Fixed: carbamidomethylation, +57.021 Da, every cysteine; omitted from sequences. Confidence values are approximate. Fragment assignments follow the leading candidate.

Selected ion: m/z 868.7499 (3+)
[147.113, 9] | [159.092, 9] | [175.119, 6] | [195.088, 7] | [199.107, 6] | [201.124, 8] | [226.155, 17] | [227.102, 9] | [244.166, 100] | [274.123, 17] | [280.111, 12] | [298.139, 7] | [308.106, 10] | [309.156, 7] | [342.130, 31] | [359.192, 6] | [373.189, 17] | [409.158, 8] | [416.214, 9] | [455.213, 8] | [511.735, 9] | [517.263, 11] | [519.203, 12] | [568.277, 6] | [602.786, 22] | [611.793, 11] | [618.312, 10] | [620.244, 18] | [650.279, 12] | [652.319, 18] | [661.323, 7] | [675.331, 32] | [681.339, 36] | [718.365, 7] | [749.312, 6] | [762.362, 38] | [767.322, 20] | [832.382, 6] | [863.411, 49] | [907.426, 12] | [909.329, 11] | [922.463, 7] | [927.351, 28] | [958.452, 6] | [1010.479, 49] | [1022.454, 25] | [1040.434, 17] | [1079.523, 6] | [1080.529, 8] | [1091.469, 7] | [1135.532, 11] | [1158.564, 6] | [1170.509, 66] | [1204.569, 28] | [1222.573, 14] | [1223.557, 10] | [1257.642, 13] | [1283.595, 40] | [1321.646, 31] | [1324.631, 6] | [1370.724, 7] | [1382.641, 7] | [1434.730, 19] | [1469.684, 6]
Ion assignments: 147.113 = y1 +K, 244.166 = y2 +P, 359.192 = y3 +D, 416.214 = y4 +G, 517.263 = y5 +T, 618.312 = y6 +T, 675.331 = y7 +G, 762.362 = y8 +S, 863.411 = y9 +T, 1010.479 = y10 +F, 1170.509 = y11 +C, 1283.595 = y12 +I, 1469.684 = y14 +SV, 226.155 = b2 +KP, 373.189 = b3 +M(ox), 681.339 = b6 +PPN, 907.426 = b8 +PE, 1022.454 = b9 +D, 511.735 = b9 2+, 568.277 = b10 2+ +L, 1222.573 = b11 +S, 611.793 = b11 2+, 1321.646 = b12 +V, 661.323 = b12 2+, 1434.730 = b13 +I, 1204.569 = b11-H2O, 602.786 = b11-H2O 2+, 1257.642 = b12-CH4SO, 652.319 = b12-H2O 2+, 1370.724 = b13-CH4SO, 199.107 = internal-PE-CO, 201.124 = internal-LS, 227.102 = internal-PE, 274.123 = internal-IC, 280.111 = internal-CF-CO, 308.106 = internal-CF, 309.156 = internal-PPN, 342.130 = internal-PED, 455.213 = internal-PEDL, 650.279 = internal-PPNPED
Possible identities:
1. KPM(ox)PPNPEDLSVICFTSGTTGDPK, very strong
Modifications: oxidation on M3 | Formula: C112H178N28O39S2 | Bond coverage: 19 of 23 | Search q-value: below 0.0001 | Precursor neutral mass: 2603.228 Da

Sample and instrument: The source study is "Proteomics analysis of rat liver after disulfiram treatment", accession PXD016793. The biological material was derived from Rattus norvegicus. Conditions of this sample: strain: Sprague-Dawley; material: liver; treatment: none (standard diet alone); dose: 0 mg/kg body weight; medium: standard diet; time: 12 weeks. The enzyme used for digestion was trypsin. Instrument and fragmentation method: Q Exactive, HCD.